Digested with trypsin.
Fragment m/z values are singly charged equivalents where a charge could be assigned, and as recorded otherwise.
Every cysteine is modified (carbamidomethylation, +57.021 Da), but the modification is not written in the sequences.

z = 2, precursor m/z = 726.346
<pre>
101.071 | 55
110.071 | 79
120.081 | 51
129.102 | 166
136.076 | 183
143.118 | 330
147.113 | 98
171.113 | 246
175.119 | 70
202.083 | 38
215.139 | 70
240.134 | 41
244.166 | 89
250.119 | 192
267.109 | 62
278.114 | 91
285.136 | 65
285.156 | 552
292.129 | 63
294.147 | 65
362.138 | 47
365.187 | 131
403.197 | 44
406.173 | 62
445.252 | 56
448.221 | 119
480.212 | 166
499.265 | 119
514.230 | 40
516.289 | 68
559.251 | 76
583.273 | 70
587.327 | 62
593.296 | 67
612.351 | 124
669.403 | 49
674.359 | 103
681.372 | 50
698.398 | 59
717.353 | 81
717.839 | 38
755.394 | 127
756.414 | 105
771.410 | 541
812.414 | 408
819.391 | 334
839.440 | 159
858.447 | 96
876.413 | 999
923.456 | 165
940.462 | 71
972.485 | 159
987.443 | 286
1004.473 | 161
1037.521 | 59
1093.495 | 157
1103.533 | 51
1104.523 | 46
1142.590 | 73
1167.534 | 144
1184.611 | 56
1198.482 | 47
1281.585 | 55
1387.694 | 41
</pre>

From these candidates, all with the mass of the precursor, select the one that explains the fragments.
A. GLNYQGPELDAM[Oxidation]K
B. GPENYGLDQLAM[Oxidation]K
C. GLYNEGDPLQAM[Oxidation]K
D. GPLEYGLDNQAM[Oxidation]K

A. Ion types: b and y; matched: 14 for A, 3 for B, 7 for C and 3 for D.

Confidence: almost certain
Peaks accounted for: y1 147.113, y2 294.147, y3 365.187, y4 480.212, y5 593.296, y7 819.391, y8 876.413, y9 1004.473, y10 1167.534, y11 1281.585, b2 171.113, b3 285.156, b4 448.221, b9 972.485, y1-18 129.102, y7-64 755.394, y8-64 812.414, y9-17 987.443, y10-64 1103.533, b5-17 559.251, a2 143.118, parent-17^2 717.839, internal NY-28 250.119, internal NY 278.114, internal YQ 292.129, internal NYQ 406.173, immonium Q 101.071, immonium Y 136.076